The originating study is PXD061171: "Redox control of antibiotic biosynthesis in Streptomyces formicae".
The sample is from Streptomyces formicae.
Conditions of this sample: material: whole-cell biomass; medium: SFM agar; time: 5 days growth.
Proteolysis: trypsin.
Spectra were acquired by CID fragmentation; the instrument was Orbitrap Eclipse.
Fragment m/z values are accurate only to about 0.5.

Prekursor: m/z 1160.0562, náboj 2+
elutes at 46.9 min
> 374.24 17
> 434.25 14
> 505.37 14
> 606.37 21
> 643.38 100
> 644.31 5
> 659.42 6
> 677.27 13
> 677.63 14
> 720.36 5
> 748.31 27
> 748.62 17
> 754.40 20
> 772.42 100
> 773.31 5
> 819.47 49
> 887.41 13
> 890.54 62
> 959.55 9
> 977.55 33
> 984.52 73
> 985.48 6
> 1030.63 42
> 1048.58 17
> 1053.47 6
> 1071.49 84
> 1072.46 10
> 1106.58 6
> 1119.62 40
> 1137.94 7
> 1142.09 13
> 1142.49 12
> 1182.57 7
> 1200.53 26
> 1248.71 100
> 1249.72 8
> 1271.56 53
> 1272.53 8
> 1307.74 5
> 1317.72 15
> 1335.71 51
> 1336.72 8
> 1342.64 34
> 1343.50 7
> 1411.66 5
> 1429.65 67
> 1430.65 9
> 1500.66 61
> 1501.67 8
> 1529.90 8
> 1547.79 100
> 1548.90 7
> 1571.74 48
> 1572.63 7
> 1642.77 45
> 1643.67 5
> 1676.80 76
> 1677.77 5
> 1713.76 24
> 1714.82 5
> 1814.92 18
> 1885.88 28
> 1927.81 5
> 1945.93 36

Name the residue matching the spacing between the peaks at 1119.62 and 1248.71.
The gap is 129.09, which matches glutamate (E), residue mass 129.04.

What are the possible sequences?
[+304.2071]-EATAAAASAAESPDEPGDQAR (confident, 99%)

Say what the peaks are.
374.24 y3 +QAR
643.38 y6 +PGD
772.42 y7 +E
887.41 y8 +D
984.52 y9 +P
1071.49 y10 +S
1200.53 y11 +E
1271.56 y12 +A
1342.64 y13 +A
1429.65 y14 +S
1500.66 y15 +A
1571.74 y16 +A
1642.77 y17 +A
1713.76 y18 +A
1814.92 y19 +T
1885.88 y20 +A
434.25 b1 +[+304.2071]-E
505.37 b2 +A
606.37 b3 +T
677.27 b4 +A
748.31 b5 +A
819.47 b6 +A
890.54 b7 +A
977.55 b8 +S
1048.58 b9 +A
1119.62 b10 +A
1248.71 b11 +E
1335.71 b12 +S
1547.79 b14 +PD
1676.80 b15 +E
1945.93 b18 +PGD
754.40 y7-H2O
1053.47 y10-H2O
1182.57 y11-H2O
1411.66 y14-H2O
659.42 b4-H2O
959.55 b8-H2O
1030.63 b9-H2O
1317.72 b12-H2O
1529.90 b14-H2O
1927.81 b18-H2O
720.36 a5
1307.74 a12
644.31 y6 M+1
773.31 y7 M+1
985.48 y9 M+1
1072.46 y10 M+1
1249.72 b11 M+1
1272.53 y12 M+1
1336.72 b12 M+1
1343.50 y13 M+1
1430.65 y14 M+1
1501.67 y15 M+1
1548.90 b14 M+1
1572.63 y16 M+1
1643.67 y17 M+1
1677.77 b15 M+1
1714.82 y18 M+1

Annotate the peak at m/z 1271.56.
mz=1271.56; ion=y12; description=the last 12 residues (AESPDEPGDQAR), charge 1+